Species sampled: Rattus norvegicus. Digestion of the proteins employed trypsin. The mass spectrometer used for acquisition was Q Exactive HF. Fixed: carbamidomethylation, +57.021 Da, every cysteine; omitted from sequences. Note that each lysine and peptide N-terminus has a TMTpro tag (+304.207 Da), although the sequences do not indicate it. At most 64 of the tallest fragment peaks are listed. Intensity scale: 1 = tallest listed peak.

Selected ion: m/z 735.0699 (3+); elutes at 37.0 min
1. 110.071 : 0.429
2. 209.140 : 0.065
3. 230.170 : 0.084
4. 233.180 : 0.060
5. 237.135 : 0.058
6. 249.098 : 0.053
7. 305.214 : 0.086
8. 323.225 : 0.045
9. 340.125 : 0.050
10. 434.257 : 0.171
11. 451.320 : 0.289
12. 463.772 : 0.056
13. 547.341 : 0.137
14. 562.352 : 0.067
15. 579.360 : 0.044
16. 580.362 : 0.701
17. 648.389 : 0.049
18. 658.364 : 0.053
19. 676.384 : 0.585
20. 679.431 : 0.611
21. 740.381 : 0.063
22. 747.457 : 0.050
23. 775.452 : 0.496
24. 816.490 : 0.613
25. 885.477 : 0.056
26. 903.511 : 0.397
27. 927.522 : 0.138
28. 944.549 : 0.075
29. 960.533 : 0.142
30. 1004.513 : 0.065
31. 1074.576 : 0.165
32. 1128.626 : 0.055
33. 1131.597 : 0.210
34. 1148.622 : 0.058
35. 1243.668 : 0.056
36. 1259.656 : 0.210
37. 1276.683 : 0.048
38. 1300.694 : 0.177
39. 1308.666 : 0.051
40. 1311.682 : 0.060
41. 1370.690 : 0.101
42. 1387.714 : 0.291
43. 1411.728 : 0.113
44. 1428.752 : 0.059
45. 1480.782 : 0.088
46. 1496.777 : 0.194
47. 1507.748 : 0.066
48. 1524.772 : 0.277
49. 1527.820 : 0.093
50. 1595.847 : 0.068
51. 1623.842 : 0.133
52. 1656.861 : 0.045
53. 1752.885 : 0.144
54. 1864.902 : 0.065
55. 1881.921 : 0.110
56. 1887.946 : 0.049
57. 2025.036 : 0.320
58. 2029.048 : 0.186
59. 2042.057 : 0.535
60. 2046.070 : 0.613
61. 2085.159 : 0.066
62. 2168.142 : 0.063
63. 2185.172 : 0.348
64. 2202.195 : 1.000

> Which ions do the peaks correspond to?
451.32 (y1 +K), 580.36 (y2 +E), 679.43 (y3 +V), 816.49 (y4 +H), 944.55 (y5 +Q), 1243.67 (y8 +NGQ), 1300.69 (y9 +G), 1428.75 (y10 +Q), 1527.82 (y11 +V), 1656.86 (y12 +E), 885.48 (y13^2 +L), 434.26 (b1 +E), 547.34 (b2 +L), 676.38 (b3 +E), 775.45 (b4 +V), 903.51 (b5 +Q), 960.53 (b6 +G), 1074.58 (b7 +N), 1131.60 (b8 +G), 1259.66 (b9 +Q), 1387.71 (b10 +Q), 1524.77 (b11 +H), 1623.84 (b12 +V), 1752.89 (b13 +E), 562.35 (y2-H2O), 927.52 (y5-NH3), 463.77 (y5-H2O^2), 1411.73 (y10-NH3), 1370.69 (b10-NH3), 1507.75 (b11-NH3), 648.39 (a3), 747.46 (a4), 1496.78 (a11), 1595.85 (a12), 209.14 (internal-HV-CO), 237.14 (internal-HV), 110.07 (H immonium), 305.21 (cleaved tag)

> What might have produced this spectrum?
ELEVQGNGQQHVEK
Conf.: 0.99